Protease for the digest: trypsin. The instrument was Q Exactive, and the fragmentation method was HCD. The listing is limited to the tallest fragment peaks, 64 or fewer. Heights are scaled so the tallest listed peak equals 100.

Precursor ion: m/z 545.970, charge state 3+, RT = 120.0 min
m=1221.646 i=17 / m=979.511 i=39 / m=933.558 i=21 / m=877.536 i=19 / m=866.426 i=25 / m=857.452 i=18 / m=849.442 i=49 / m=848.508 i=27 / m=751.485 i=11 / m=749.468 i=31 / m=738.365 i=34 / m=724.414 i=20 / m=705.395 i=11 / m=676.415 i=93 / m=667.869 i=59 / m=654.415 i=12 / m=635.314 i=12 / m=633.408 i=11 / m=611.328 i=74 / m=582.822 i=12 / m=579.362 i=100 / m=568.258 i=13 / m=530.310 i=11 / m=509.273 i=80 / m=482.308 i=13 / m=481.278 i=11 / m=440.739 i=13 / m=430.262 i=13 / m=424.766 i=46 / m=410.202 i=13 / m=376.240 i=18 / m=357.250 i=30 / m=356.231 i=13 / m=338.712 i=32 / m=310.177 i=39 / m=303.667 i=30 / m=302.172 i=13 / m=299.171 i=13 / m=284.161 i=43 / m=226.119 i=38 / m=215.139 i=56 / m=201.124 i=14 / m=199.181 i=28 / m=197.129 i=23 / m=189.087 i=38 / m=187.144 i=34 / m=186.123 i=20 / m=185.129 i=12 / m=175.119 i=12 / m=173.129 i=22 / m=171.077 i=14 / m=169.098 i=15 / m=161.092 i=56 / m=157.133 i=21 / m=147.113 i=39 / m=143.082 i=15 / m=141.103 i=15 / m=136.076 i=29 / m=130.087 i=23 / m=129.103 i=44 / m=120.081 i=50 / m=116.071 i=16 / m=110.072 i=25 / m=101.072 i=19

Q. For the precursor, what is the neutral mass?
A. The value is 1634.888 Da, the product of (m/z − 1.00728) and 3.

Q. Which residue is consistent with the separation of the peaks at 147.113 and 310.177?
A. Difference 163.064, in line with tyrosine (Y) (residue mass 163.063).

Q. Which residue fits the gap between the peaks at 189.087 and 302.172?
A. A residue mass of 113.084, that of leucine or isoleucine (L/I), matches the observed gap of 113.085.

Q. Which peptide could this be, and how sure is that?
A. TSLIGK(cam)IQGIEEYK, 0.90

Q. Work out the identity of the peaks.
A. y10++ (611.328), y11++ (667.869), a2 (161.092), y1-H2O (129.103), b3-H2O (284.161), y1 (147.113), y2 (310.177), y8 (979.511), b2 (189.087), y6 (738.365), imm Y (136.076), y7 (866.426), y1-NH3 (130.087), y12++ (724.414), imm Q (101.072), y10 (1221.646), b2-H2O (171.077), internal-IQG (299.171), b3 (302.172), y4 (568.258), internal-IGK(cam) (356.231), y9++ (582.822)

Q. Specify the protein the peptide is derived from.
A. Cytoplasmic dynein 1 light intermediate chain 1 (DYNC1LI1, Q90828, Gallus gallus), residues 71 to 84.

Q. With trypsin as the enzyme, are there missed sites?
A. No missed sites.